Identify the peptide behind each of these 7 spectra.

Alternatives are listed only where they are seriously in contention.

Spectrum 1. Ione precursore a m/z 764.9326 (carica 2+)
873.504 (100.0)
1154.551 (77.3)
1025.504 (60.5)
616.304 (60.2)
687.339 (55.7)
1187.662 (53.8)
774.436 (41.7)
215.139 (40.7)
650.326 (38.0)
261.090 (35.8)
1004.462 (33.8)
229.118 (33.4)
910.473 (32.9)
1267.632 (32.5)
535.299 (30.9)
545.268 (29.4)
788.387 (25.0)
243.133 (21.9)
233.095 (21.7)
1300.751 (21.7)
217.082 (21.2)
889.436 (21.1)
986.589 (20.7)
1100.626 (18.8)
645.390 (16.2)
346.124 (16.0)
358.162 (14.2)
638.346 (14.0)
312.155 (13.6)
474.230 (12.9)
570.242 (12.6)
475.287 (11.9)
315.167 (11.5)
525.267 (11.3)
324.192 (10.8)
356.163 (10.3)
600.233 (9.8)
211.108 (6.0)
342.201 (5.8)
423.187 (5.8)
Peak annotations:
* 211.108 = b2-H2O
* 229.118 = b2
* 315.167 = internal-ISN
* 324.192 = b3-H2O
* 342.201 = b3
* 475.287 = y5
* 525.267 = b5-H2O
* 638.346 = b6-H2O
* 645.390 = y7
* 774.436 = y8
* 873.504 = y9
* 986.589 = y10
* 1100.626 = y11
* 1187.662 = y12
* 1300.751 = y13
Candidate peptides:
* EVISNIVEAVSGLAK - confident
Mods: none; Observed mass: 1527.851 Da

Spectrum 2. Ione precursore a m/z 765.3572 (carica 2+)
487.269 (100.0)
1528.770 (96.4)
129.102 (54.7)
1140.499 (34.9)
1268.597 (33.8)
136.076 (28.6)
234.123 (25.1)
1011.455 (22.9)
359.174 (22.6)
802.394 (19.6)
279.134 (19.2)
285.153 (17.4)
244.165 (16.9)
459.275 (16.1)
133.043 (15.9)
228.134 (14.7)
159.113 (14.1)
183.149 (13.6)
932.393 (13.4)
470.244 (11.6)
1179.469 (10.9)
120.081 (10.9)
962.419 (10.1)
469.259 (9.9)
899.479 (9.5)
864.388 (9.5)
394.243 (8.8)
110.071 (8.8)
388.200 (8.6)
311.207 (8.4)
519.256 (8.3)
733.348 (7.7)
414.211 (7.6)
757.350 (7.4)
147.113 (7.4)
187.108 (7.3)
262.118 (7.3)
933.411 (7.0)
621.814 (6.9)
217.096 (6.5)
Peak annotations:
* 120.081 = imm(F)
* 129.102 = y1-H2O
* 147.113 = y1
* 234.123 = a2
* 244.165 = y2
* 262.118 = b2
* 519.256 = b4
* 733.348 = y7
* 864.388 = y8
* 1011.455 = y9
* 1140.499 = y10
* 1268.597 = y11
Candidate peptides:
* NFKEFMNNSSSPK - confident
Mods: none; Observed mass: 1528.700 Da

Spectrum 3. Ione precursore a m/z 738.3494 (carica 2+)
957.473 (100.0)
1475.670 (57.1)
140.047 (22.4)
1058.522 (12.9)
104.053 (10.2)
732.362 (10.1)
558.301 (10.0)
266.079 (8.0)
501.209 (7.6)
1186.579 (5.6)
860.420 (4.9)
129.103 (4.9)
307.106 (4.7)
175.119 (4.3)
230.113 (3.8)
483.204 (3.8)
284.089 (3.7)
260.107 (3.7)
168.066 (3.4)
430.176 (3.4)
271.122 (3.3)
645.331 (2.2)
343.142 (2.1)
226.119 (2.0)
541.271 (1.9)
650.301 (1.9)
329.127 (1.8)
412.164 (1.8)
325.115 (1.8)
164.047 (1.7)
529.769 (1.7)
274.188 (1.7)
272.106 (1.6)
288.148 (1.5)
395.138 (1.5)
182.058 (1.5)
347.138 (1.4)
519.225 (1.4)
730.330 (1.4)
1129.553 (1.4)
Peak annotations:
* 104.053 = imm(M)
* 175.119 = y1
* 226.119 = internal-PQ
* 230.113 = internal-GAT
* 260.107 = internal-MGA
* 272.106 = b3-H2O
* 329.127 = b4-H2O
* 347.138 = b4
* 501.209 = b6-H2O
* 519.225 = b6
* 529.769 = y10(2+)
* 541.271 = y5-NH3
* 558.301 = y5
* 645.331 = y6
* 732.362 = y7
* 860.420 = y8
* 957.473 = y9
* 1058.522 = y10
* 1129.553 = y11
* 1186.579 = y12
Candidate peptides:
* ASMGATPQSSPTGQR - confident
Mods: none; Observed mass: 1474.684 Da

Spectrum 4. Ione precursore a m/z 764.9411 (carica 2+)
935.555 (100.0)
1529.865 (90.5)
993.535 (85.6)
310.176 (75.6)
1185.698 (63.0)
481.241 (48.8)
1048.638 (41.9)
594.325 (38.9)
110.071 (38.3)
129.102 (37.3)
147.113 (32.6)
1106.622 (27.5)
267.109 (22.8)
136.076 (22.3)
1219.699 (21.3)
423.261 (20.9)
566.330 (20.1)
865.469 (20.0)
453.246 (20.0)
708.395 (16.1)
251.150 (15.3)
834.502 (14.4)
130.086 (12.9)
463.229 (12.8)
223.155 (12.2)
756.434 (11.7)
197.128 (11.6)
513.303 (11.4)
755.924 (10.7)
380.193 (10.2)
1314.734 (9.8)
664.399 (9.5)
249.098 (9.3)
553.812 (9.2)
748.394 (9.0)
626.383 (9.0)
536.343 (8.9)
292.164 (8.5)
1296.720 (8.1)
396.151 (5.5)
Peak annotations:
* 110.071 = imm(H)
* 129.102 = y1-H2O
* 130.086 = y1-NH3
* 136.076 = imm(Y)
* 147.113 = y1
* 197.128 = b2-H2O
* 223.155 = internal-HI-CO
* 249.098 = internal-EH-H2O
* 251.150 = internal-HI
* 267.109 = internal-EH
* 292.164 = y2-H2O
* 310.176 = y2
* 380.193 = internal-EHI
* 423.261 = y3
* 453.246 = a4
* 463.229 = b4-H2O
* 481.241 = b4
* 536.343 = y4
* 553.812 = b10(2+)
* 566.330 = a5
* 594.325 = b5
* 664.399 = y5
* 708.395 = y12(2+)
* 748.394 = b7-H2O
* 755.924 = p-H2O(2+)
* 756.434 = p-NH3(2+)
* 834.502 = y7
* 865.469 = b8
* 935.555 = y8
* 993.535 = b9
* 1048.638 = y9
* 1106.622 = b10
* 1185.698 = y10
* 1219.699 = b11
* 1296.720 = y11-H2O
* 1314.734 = y11
Candidate peptides:
* LTEHITAVQIIYK - confident
Mods: none; Observed mass: 1527.868 Da

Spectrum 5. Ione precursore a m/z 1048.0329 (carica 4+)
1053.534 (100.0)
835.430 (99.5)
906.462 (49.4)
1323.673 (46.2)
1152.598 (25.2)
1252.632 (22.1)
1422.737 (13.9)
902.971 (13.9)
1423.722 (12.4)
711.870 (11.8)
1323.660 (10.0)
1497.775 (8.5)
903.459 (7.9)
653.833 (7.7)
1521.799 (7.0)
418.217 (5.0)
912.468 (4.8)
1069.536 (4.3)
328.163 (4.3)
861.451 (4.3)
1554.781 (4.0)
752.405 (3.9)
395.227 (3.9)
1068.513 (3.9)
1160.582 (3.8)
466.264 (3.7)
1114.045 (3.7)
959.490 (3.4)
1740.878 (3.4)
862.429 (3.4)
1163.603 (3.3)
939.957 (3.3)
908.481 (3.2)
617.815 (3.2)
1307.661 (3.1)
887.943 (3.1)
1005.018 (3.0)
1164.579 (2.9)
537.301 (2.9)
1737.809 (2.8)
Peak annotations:
* 395.227 = y3
* 418.217 = y8(2+)
* 466.264 = y4
* 537.301 = y5
* 617.815 = b11-H2O(2+)
* 653.833 = b12-NH3(2+)
* 711.870 = b13(2+)
* 752.405 = b14-H2O(2+)
* 835.430 = y8
* 861.451 = b16(2+)
* 862.429 = y17-NH3(2+)
* 902.971 = b17-H2O(2+)
* 903.459 = b17-NH3(2+)
* 906.462 = y9
* 959.490 = b18-H2O(2+)
* 1053.534 = y10
* 1068.513 = b9
* 1152.598 = y11
* 1164.579 = b10-NH3
* 1252.632 = b11
* 1323.673 = b12
* 1422.737 = b13
* 1497.775 = y14
* 1521.799 = b14
* 1554.781 = y15
* 1740.878 = y17
Candidate peptides:
* EQPQHFSTLLAAVVEATLDGVLEGEGPFTVFAPSNAAFTK - probable
Mods: none; Observed mass: 4188.102 Da

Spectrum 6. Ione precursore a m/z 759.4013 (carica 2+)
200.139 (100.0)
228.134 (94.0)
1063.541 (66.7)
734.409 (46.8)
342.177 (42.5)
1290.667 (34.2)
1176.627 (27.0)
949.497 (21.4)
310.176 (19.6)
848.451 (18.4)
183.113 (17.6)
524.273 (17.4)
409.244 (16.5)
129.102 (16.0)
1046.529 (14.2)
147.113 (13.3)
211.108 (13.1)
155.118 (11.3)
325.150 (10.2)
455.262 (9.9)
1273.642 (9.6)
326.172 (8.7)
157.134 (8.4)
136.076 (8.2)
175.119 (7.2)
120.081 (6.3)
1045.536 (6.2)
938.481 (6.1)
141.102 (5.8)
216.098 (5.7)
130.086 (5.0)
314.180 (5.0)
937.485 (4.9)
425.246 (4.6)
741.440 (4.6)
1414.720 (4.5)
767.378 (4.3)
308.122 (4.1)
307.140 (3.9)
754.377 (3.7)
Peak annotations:
* 129.102 = y1-H2O
* 130.086 = y1-NH3
* 136.076 = imm(Y)
* 147.113 = y1
* 200.139 = a2
* 211.108 = b2-NH3
* 216.098 = internal-NT
* 228.134 = b2
* 310.176 = y2
* 314.180 = a3
* 325.150 = b3-NH3
* 326.172 = internal-PLD
* 342.177 = b3
* 409.244 = y3
* 455.262 = b4
* 524.273 = y4
* 734.409 = y6
* 848.451 = y7
* 949.497 = y8
* 1045.536 = y9-H2O
* 1063.541 = y9
* 1176.627 = y10
* 1273.642 = y11-NH3
* 1290.667 = y11
Candidate peptides:
* NLNINTNPLDVYK - confident
Mods: none; Observed mass: 1516.788 Da

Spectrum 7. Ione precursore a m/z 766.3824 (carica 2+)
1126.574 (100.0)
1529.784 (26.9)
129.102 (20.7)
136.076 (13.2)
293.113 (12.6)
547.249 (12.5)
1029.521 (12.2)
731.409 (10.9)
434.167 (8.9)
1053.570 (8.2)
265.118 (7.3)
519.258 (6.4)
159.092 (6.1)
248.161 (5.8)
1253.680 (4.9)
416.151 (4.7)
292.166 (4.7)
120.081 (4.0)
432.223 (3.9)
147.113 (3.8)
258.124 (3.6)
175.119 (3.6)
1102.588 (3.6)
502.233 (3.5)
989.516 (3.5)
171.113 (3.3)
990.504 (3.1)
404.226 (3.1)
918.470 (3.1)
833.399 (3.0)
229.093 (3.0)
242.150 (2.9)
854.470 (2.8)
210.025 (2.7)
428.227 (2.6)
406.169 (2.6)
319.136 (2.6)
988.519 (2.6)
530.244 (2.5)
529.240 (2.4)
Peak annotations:
* 136.076 = imm(Y)
* 175.119 = y1
* 265.118 = a2
* 293.113 = b2
* 833.399 = y7
* 1029.521 = y9
* 1126.574 = y10
Candidate peptides:
* EYIPPVEVDVTDR - probable
Mods: none; Observed mass: 1530.750 Da

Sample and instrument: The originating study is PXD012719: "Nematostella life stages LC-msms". This sample is of Nematostella vectensis origin. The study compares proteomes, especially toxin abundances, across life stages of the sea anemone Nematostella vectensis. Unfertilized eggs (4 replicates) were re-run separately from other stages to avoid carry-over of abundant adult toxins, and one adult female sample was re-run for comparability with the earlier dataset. Proteolysis was carried out with trypsin. Analysis was carried out on Q Exactive. Where isotope peaks gave a fragment's charge, it was converted to its singly charged m/z.